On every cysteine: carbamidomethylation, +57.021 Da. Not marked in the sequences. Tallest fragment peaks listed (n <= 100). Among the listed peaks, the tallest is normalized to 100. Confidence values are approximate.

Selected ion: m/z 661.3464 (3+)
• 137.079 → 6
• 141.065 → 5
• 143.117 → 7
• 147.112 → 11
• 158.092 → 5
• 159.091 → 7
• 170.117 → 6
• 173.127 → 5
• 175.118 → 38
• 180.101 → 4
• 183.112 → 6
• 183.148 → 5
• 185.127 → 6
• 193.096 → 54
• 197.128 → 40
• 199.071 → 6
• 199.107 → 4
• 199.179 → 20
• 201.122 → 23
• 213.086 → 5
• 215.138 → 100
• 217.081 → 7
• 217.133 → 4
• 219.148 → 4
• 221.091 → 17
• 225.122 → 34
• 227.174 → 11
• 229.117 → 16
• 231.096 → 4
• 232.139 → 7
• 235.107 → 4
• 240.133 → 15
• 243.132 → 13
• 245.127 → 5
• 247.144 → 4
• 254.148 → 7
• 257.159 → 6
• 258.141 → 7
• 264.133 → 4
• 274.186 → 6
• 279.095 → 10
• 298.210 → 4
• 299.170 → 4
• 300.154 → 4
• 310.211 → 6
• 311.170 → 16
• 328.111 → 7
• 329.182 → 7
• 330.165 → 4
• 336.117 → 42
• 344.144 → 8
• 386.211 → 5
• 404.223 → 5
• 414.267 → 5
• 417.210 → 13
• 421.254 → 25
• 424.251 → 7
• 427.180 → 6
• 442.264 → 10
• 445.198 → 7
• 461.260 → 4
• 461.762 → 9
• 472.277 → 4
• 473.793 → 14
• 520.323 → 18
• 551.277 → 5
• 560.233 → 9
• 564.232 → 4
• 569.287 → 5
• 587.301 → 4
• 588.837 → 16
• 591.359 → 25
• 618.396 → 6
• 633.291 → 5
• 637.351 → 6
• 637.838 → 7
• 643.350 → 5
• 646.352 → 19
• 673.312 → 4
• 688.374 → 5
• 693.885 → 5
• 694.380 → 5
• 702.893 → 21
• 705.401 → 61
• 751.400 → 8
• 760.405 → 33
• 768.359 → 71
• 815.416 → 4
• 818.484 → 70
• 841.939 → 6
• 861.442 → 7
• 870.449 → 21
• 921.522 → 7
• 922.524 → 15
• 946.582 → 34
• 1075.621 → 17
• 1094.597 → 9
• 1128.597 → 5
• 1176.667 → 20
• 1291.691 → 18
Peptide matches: {"ELGYDLDTEKLNAVFVR": 0.99}
Elemental formula: C89H140N22O29
Precursor mass error: +0.9 ppm
Share of listed intensity explained: 68%
Bonds covered: 15 of 16
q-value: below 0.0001
From protein: 2-isopropylmalate synthase (PTTT1_LOCUS46617, A0A8J9SG73)
Residues: 451-467
Stretches of unproven order: E1-L2
Fragment annotation: 158.092: y1-NH3 | 175.118: y1 | 193.096: internal GY-CO | 199.071: internal DT-H2O | 201.122: internal DL-CO | 213.086: internal TE-H2O | 215.138: a2 | 217.081: internal DT | 219.148: internal VF-CO | 221.091: internal GY | 225.122: b2-H2O | 229.117: internal DL | 231.096: internal TE | 240.133: internal EK-H2O | 243.132: b2 | 247.144: internal VF | 257.159: y2-NH3 | 258.141: internal EK | 274.186: y2 | 279.095: internal YD | 299.170: internal LNA | 300.154: b3 | 330.165: internal LDT | 336.117: internal GYD | 344.144: internal DLD | 404.223: y3-NH3 | 421.254: y3 | 472.277: internal TEKL | 473.793: y8 2+ | 520.323: y4 | 560.233: b5-H2O | 588.837: y10 2+ | 591.359: y5 | 637.351: y11-H2O 2+ | 637.838: y11-NH3 2+ | 646.352: y11 2+ | 673.312: b6-H2O | 688.374: y6-NH3 | 693.885: y12-H2O 2+ | 694.380: y12-NH3 2+ | 702.893: y12 2+ | 705.401: y6 | 751.400: y13-H2O 2+ | 760.405: y13 2+ | 818.484: y7 | 841.939: y14 2+ | 861.442: y15-H2O 2+ | 870.449: y15 2+ | 946.582: y8 | 1075.621: y9 | 1176.667: y10 | 1291.691: y11

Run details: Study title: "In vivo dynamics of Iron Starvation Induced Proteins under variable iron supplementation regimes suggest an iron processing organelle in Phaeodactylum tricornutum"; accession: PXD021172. Organism of origin: Phaeodactylum tricornutum. Recorded for this sample: material: cells. Enzyme: trypsin. The data come from Q Exactive Plus.